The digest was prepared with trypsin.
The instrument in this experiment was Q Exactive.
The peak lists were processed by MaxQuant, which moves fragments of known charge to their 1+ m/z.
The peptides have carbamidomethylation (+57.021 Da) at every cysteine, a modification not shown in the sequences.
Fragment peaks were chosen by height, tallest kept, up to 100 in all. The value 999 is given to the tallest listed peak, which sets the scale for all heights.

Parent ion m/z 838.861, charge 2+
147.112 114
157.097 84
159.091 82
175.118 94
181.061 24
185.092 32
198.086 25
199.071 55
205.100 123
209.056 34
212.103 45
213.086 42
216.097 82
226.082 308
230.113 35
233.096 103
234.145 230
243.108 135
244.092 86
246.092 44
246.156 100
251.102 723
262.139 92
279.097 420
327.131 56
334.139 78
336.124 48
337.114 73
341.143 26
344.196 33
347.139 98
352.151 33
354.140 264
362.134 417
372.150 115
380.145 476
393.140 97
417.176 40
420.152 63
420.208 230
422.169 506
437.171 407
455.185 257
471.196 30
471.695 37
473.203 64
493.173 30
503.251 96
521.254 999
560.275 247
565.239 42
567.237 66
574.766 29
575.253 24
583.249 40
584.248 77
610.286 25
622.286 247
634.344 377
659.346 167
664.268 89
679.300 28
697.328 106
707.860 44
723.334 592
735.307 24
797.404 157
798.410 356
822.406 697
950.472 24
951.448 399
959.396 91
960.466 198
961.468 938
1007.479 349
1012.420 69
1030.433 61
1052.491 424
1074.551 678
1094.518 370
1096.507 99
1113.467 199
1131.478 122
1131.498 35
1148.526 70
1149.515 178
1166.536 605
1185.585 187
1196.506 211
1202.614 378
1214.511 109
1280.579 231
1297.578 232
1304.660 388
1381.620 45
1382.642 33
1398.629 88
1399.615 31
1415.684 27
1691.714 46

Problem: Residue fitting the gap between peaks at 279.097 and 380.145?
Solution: The gap comes to 101.048. The residue that fits is threonine (T), residue mass 101.048.

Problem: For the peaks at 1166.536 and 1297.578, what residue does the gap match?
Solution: A gap of 131.042 fits methionine (M), residue mass 131.040.

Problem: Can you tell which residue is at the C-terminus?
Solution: It is lysine (K).

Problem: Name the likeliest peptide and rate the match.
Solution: DYTMNTEVTTVCDK
Confidence: 99%

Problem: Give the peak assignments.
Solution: 147.11 = y1; 251.10 = a2; 262.14 = y2; 279.10 = b2; 347.14 = internal TMN; 352.15 = a3; 362.13 = b3-H2O; 380.15 = b3; 422.17 = y3; 493.17 = b4-H2O; 574.77 = y10-H2O 2+; 575.25 = y10-NH3 2+; 622.29 = y5; 723.33 = y6; 822.41 = y7; 951.45 = y8; 1052.49 = y9; 1148.53 = y10-H2O; 1149.52 = y10-NH3; 1166.54 = y10; 1297.58 = y11; 1398.63 = y12

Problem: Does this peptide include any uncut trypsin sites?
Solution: None were missed.

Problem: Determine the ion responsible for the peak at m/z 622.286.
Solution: That's y5 at m/z 622.286, in other words the last 5 residues (TVCDK), charge 1+.